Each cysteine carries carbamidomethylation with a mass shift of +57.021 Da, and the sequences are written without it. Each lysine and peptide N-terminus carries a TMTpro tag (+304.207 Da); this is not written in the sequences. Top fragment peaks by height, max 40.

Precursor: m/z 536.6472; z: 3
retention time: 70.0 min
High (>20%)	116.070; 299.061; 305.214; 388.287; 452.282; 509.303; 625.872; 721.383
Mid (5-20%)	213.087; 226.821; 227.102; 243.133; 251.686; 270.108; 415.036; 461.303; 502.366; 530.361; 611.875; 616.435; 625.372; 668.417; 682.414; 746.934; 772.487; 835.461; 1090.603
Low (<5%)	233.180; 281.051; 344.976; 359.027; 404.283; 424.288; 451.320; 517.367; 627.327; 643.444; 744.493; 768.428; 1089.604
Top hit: FGPDPKLEP (99%)
Elemental formula: C63[13C]14H120N12[15N]4O20 | Bonds covered: 6 of 8 | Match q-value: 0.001 | Order not shown by the fragments: P3-D4, P5-K6
Peak labels: 116.070 y1, 213.087 internal-PD, 227.102 y2-H2O, 243.133 internal-LE, 270.108 internal-GPD, 305.214 whole tag, 424.288 a1, 452.282 b1, 502.366 internal-PK-CO, 509.303 b2, 530.361 internal-PK, 625.872 b6(2+), 643.444 internal-PKL, 682.414 b7(2+), 721.383 b4, 746.934 b8(2+), 772.487 y4-H2O

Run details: Digestion was done with trypsin. Run on Orbitrap Fusion Lumos.